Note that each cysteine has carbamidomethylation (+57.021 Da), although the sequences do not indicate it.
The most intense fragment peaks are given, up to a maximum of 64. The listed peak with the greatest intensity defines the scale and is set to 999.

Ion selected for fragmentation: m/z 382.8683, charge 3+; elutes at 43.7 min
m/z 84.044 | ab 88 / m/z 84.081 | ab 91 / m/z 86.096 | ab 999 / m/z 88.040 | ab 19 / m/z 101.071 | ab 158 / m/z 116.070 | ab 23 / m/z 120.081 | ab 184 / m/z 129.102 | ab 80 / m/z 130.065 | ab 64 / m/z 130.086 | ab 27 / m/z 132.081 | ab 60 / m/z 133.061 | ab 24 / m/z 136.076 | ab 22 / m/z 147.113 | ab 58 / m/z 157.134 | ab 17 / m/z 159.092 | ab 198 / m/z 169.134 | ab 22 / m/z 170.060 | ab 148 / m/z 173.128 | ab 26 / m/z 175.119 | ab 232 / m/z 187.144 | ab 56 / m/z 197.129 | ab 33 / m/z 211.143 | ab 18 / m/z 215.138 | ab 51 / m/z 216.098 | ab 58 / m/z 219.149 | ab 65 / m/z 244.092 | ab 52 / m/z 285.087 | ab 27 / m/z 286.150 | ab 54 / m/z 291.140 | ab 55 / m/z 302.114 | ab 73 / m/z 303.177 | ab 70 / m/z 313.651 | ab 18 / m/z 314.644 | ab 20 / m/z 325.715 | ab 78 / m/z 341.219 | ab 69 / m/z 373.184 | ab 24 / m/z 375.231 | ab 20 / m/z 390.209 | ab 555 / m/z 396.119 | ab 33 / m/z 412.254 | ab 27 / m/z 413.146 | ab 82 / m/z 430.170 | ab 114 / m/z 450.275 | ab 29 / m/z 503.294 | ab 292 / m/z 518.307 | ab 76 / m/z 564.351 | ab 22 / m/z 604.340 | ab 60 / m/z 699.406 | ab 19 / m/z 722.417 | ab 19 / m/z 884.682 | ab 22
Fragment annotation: immonium Q-NH3 (84.044), immonium L/I (86.096), immonium D (88.040), immonium Q (101.071), immonium W (159.092), y1 (175.119), int LT-CO (187.144), int LT-H2O (197.129), int LT (215.138), int SQ (216.098), int DQ (244.092), y2-NH3 (286.150), b2 (302.114), y2 (303.177), y3-NH3 (373.184), y3 (390.209), b3-NH3 (413.146), b3 (430.170), y4 (503.294), y5 (604.340)
First choice: WDQLTLSQR, 0.99
Modifications: none
Share of listed intensity explained: 69%
From protein: Metalloproteinase inhibitor 3 (TIMP3, P35625)
Organism: Homo sapiens

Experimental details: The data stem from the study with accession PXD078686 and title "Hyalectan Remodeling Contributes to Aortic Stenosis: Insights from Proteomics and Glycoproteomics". Organism: Homo sapiens. Conditions of this sample: material: aortic valve leaflet; extract: 4 M guanidine hydrochloride extract (core matrisome), deglycosylated. Protein cleavage by trypsin. Which instrument and fragmentation? Q Exactive HF and HCD.